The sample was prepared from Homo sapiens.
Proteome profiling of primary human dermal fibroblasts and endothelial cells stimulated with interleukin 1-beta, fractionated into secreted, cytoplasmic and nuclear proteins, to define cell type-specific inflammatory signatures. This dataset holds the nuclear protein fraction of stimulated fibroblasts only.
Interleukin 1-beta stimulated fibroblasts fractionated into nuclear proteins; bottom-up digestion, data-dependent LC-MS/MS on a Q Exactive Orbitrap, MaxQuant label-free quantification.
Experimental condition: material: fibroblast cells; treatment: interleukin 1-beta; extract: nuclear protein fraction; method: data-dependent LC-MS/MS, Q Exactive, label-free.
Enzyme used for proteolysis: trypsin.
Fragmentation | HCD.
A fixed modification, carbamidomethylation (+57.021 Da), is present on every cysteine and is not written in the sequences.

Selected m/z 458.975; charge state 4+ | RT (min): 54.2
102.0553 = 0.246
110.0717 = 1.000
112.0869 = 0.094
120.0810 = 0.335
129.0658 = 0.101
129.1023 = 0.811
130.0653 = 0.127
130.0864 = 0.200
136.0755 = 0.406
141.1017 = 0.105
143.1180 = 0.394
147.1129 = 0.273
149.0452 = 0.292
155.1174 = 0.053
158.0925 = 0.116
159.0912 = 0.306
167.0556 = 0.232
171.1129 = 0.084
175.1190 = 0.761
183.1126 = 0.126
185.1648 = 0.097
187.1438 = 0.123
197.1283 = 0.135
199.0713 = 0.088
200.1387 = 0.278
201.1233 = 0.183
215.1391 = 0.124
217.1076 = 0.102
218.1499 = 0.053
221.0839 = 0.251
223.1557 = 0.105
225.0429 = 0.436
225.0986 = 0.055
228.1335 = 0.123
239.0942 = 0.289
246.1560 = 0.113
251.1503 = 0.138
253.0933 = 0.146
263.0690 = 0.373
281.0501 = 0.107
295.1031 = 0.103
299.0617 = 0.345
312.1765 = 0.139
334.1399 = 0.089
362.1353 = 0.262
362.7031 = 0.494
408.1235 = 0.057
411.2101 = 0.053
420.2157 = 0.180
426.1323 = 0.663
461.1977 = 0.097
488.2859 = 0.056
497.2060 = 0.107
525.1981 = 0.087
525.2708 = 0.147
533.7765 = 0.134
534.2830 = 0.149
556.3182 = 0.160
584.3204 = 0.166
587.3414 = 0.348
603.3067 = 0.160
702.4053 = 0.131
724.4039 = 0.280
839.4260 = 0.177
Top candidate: M[Oxidation]DYVEINIDHKFHR
Confidence: 99%
PTMs: oxidation on M1
Molecular formula: C81H121N23O24S
Calculated monoisotopic mass: 1831.8676 Da
Matched intensity: 52%
Backbone bonds with an ion: 9 of 13
Taxon: Homo sapiens
Order taken from the database: M1-D2, E5-I6, N7-I8, K11-F12
Assigned peaks: 102.06 [imm E], 110.07 [imm H], 112.09 [imm R-NH3], 120.08 [imm F], 136.08 [imm Y], 158.09 [y1-NH3+], 175.12 [y1+], 199.07 [b2-CH4SO+], 200.14 [int(IN-CO)], 225.10 [int(DH-CO)], 228.13 [int(IN)], 253.09 [int(DH)], 263.07 [b2+], 312.18 [y2+], 362.14 [b3-CH4SO+], 362.70 [y5++], 408.12 [b3-H2O+], 411.21 [y6-H2O++], 420.22 [y6++], 426.13 [b3+], 497.21 [a4+], 525.20 [b4+], 525.27 [y8-NH3++], 533.78 [y8++], 534.28 [y8++ isotope], 587.34 [y4+], 724.40 [y5+], 839.43 [y6+]